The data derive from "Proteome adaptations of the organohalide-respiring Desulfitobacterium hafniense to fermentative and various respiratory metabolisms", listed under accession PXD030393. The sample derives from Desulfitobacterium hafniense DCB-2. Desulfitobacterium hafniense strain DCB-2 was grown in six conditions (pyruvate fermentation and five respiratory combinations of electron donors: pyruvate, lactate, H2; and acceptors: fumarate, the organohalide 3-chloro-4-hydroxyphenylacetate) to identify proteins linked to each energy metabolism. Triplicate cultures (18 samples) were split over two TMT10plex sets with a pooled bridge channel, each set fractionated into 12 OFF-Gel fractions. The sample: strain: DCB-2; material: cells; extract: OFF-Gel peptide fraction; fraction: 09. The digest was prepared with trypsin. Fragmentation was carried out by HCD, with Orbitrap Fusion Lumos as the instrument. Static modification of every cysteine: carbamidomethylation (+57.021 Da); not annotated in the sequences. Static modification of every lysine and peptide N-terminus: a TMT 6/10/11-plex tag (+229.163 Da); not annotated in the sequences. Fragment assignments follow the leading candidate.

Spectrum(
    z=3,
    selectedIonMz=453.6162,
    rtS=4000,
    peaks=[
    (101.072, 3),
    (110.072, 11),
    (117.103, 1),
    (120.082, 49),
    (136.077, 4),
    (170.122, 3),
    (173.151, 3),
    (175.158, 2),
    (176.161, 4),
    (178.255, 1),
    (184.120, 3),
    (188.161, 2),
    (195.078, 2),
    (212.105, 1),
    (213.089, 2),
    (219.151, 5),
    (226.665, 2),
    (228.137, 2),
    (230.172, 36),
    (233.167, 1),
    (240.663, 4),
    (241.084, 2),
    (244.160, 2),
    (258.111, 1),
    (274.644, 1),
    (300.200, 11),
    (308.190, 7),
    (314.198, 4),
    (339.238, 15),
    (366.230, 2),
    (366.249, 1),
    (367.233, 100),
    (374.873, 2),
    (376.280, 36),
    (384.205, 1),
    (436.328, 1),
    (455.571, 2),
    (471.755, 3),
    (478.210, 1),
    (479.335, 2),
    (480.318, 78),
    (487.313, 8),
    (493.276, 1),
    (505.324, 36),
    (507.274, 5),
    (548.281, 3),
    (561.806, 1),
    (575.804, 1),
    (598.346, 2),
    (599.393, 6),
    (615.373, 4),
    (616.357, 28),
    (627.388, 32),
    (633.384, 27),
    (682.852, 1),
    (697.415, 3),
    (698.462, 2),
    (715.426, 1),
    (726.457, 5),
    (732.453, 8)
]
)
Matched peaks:
367.233: b1
480.318: b2
120.082: immonium F
376.280: y1
505.324: y2
230.172: whole tag
627.388: b3
616.357: y3-NH3
633.384: y3
339.238: a1
110.072: immonium H
732.453: y4
487.313: y2-H2O
308.190: y3-H2O++
599.393: a3
726.457: b4
314.198: b3++
615.373: y3-H2O
240.663: b2++
101.072: immonium Q
184.120: b1++
698.462: a4
244.160: y2-H2O++
228.137: internal-VQ
715.426: y4-NH3
258.111: internal-QE
Likeliest peptide: HIFVQEK
Match probability: 99%
Molecular formula: C58[13C]8H105N13[15N]2O15
Precursor mass error: +10.6 ppm
Intensity explained: 86%
Cleavages seen: 6 of 6
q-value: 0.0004
Source protein: CRISPR-associated protein, CT1132 family (Dhaf_3938, B8FSG4)
Order taken from the database: none